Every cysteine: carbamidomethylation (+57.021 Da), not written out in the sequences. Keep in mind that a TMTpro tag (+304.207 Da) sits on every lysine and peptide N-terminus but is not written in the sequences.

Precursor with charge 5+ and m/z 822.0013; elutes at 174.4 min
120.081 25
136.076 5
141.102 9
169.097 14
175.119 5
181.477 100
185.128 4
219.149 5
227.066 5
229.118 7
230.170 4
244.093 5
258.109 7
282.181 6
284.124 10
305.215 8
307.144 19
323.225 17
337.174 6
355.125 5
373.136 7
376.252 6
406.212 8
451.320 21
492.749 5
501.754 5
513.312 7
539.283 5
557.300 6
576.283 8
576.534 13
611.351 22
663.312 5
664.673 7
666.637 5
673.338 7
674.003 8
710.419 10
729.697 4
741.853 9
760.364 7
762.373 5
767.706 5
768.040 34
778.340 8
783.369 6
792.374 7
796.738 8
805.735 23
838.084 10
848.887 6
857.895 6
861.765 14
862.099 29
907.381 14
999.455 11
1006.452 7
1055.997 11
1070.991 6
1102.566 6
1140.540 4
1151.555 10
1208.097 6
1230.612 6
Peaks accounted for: immonium F (120.081), AAD internal (258.109), LPA internal (282.181), PAD internal (284.124), tag ion (305.215), b3(2+) (337.174), EDQ-H2O internal (355.125), EDQ internal (373.136), b1 (376.252), y1 (451.320), b6-H2O(2+) (492.749), b6(2+) (501.754), b2 (513.312), PAIAAD internal (539.283), y2 (611.351), b15(3+) (666.637), b3 (673.338), y3 (710.419), b10(2+) (741.853), b18(3+) (760.364), b11-H2O(2+) (783.369), b11(2+) (792.374), b12-H2O(2+) (848.887), b12(2+) (857.895), b15(2+) (999.455), b16(2+) (1055.997), b8 (1230.612)
Top candidate: AHCLSEVEHDTMPADLPAIAADFVEDQEVCK
Assignment confidence: probable, 90%
Also possible: none
Mods: only the fixed ones
Formula: C164[13C]14H279N41[15N]4O59S3
Monoisotopic mass: 4104.9728 Da
Precursor mass error: -0.7 ppm
Explained intensity: 35%
Cleavages seen: 14 of 30
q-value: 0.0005
Precursor neutral mass: 4104.970 Da
Order taken from the database: L4-E6, V7-E8, H9-D10, P13-D15, P17-A18, I19-E28

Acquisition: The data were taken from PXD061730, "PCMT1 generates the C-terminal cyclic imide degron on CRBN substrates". The study covers Homo sapiens and Mus musculus. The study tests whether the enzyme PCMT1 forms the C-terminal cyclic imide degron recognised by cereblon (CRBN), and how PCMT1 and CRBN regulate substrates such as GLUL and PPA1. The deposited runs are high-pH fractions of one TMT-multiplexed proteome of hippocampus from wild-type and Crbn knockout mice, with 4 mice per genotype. The protein sample was treated with trypsin for digestion. Peptides were fragmented with HCD and the spectra were recorded on Orbitrap Eclipse.